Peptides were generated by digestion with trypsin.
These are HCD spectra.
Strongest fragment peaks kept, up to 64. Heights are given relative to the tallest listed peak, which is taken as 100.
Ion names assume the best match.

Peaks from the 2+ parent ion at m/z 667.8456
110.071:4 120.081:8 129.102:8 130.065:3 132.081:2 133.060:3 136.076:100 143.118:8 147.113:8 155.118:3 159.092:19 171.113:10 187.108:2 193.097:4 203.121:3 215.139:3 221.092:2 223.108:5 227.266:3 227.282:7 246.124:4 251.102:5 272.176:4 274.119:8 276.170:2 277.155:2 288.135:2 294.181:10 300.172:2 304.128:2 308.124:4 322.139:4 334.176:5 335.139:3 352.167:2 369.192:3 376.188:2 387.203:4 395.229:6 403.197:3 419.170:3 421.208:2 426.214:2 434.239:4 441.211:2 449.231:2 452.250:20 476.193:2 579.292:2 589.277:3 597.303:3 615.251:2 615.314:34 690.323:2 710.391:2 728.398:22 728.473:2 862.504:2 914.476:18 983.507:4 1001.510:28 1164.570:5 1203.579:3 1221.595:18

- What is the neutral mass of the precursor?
  (m/z − 1.00728) × 2 = 1333.677 Da.

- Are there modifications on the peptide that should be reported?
  No.

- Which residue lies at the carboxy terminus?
  Lysine (K)

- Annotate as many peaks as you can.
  {"147.113": "y1 +K", "294.181": "y2 +F", "395.229": "y3 +T", "452.250": "y4 +G", "615.314": "y5 +Y", "728.398": "y6 +L", "914.476": "y7 +W", "1001.510": "y8 +S", "1164.570": "y9 +Y", "1221.595": "y10 +G", "171.113": "b2 +LG", "334.176": "b3 +Y", "421.208": "b4 +S", "129.102": "y1-H2O", "276.170": "y2-H2O", "277.155": "y2-NH3", "434.239": "y4-H2O", "597.303": "y5-H2O", "710.391": "y6-H2O", "449.231": "y7-NH3^2+", "983.507": "y8-H2O", "1203.579": "y10-H2O", "403.197": "b4-H2O", "589.277": "b5-H2O", "143.118": "a2", "193.097": "internal GY-CO", "221.092": "internal GY", "223.108": "internal YS-CO", "246.124": "internal SW-CO", "251.102": "internal YS", "272.176": "internal WL-CO", "274.119": "internal SW", "300.172": "internal WL", "304.128": "internal YGT-H2O", "308.124": "internal GYS", "322.139": "internal YGT", "369.192": "internal SWL-H2O", "387.203": "internal SWL", "120.081": "F immonium", "136.076": "Y immonium", "159.092": "W immonium"}

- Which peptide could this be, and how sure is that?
  LGYSWLYGTFK
Estimated confidence: 99%
Next best: -

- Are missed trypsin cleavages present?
  None.

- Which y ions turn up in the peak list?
  y1, y2, y3, y4, y5, y6, y7, y8, y9 and y10.

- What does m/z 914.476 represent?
  m/z 914.476 is labelled y7, which refers to the last 7 residues (WLYGTFK), charge 1+.

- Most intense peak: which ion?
  At m/z 136.076 the ion is Y immonium, which denotes the immonium ion of tyrosine.